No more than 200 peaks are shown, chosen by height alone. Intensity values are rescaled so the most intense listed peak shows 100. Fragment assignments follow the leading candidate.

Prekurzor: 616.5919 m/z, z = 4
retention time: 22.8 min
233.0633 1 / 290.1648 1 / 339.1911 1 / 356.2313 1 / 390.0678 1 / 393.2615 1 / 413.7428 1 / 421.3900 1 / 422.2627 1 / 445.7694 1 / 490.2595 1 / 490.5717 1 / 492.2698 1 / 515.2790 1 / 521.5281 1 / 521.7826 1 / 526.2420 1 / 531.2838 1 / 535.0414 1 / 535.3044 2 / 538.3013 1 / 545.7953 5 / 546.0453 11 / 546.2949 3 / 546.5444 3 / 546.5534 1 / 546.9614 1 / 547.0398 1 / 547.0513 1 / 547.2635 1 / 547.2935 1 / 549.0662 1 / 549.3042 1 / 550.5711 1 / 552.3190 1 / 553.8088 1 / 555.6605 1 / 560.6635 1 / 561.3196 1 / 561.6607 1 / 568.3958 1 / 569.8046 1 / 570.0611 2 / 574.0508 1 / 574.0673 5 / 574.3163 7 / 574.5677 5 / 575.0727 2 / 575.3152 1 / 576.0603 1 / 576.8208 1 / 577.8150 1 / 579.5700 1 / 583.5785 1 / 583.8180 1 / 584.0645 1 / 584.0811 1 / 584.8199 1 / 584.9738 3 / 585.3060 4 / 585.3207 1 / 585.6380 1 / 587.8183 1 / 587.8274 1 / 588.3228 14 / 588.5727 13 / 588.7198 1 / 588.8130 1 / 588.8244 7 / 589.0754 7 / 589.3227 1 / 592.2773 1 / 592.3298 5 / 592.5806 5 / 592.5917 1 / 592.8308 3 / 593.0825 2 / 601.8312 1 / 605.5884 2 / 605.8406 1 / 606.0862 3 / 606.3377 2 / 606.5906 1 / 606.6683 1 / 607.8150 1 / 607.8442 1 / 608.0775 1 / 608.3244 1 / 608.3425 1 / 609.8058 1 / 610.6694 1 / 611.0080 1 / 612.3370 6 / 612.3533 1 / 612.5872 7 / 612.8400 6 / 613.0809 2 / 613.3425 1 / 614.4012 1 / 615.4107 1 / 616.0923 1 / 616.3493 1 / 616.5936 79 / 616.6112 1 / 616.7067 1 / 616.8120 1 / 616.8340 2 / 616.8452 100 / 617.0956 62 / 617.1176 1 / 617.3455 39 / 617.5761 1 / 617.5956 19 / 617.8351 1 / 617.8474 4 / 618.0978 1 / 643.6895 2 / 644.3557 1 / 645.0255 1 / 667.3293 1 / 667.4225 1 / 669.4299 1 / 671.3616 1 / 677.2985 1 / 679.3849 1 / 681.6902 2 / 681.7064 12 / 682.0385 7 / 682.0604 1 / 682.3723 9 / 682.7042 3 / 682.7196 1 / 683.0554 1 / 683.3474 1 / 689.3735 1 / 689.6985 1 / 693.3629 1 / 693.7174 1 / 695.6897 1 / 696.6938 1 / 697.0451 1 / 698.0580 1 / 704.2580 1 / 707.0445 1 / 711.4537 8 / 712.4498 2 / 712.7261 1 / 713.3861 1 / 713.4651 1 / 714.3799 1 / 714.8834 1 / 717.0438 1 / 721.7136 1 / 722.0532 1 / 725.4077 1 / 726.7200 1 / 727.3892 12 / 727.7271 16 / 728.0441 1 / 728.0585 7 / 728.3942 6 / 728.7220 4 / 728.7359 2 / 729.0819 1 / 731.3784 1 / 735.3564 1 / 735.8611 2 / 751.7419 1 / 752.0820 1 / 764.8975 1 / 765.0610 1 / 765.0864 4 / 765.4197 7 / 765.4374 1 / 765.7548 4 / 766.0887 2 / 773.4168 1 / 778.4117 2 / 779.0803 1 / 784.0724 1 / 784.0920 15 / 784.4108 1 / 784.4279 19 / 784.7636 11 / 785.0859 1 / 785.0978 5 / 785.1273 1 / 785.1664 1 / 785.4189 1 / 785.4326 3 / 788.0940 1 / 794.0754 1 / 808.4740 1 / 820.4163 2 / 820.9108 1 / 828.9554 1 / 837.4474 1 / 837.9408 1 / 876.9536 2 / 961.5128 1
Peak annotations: 614.4012 -> y5, 711.4537 -> y6 +P, 356.2313 -> y6²⁺, 413.7428 -> y7²⁺ +D, 773.4168 -> y13²⁺, 837.4474 -> y14²⁺ +Q, 610.6694 -> y15³⁺ +R, 643.6895 -> y16³⁺ +V, 681.7064 -> y17³⁺ +N, 727.3892 -> y18³⁺ +H, 545.7953 -> y18⁴⁺, 765.0864 -> y19³⁺ +L, 574.0673 -> y19⁴⁺, 784.0920 -> y20³⁺ +G, 588.3228 -> y20⁴⁺, 535.3044 -> b5, 553.8088 -> b10²⁺, 876.9536 -> b15²⁺, 584.9738 -> b15³⁺, 808.4740 -> y7-H2O, 714.3799 -> y12-NH3²⁺, 764.8975 -> y13-NH3²⁺, 612.3370 -> prec-NH3⁴⁺, 616.5936 -> prec⁴⁺, 546.0453 -> y18⁴⁺ 13C, 546.2949 -> y18⁴⁺ 13C2, 546.5444 -> y18⁴⁺ 13C3, 574.3163 -> y19⁴⁺ 13C, 574.5677 -> y19⁴⁺ 13C2, 585.3060 -> b15³⁺ 13C, 585.6380 -> b15³⁺ 13C2, 588.5727 -> y20⁴⁺ 13C, 588.8244 -> y20⁴⁺ 13C2, 589.0754 -> y20⁴⁺ 13C3, 611.0080 -> y15³⁺ 13C, 612.5872 -> prec-NH3⁴⁺ 13C, 612.8400 -> prec-NH3⁴⁺ 13C2, 682.0385 -> y17³⁺ 13C, 682.3723 -> y17³⁺ 13C2, 682.7042 -> y17³⁺ 13C3, 714.8834 -> y12-NH3²⁺ 13C, 727.7271 -> y18³⁺ 13C, 728.0585 -> y18³⁺ 13C2, 728.3942 -> y18³⁺ 13C3, 765.4197 -> y19³⁺ 13C, 765.7548 -> y19³⁺ 13C2, 766.0887 -> y19³⁺ 13C3, 784.4279 -> y20³⁺ 13C, 784.7636 -> y20³⁺ 13C2, 785.0978 -> y20³⁺ 13C3
Best hit: LGLHNVRQTSMFPRDPKRLTP
P(correct): 0.99
Chemical formula: C108H179N35O29S
Calculated mass: 2462.3329 Da
Precursor error: +2.3 ppm
Cleavages seen: 12 of 20
From protein: Aspartate--tRNA ligase, cytoplasmic (Dars1, Q922B2)
Position in protein: 481-501
Organism: Mus musculus
Precursor neutral mass: 2462.338 Da

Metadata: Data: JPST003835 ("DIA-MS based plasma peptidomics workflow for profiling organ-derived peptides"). Organism of origin: Mus musculus. Sample conditions: material: liver; extract: endogenous peptide extract. The analysis was done without digesting the sample with a protease. For these measurements the instrument was timsTOF HT.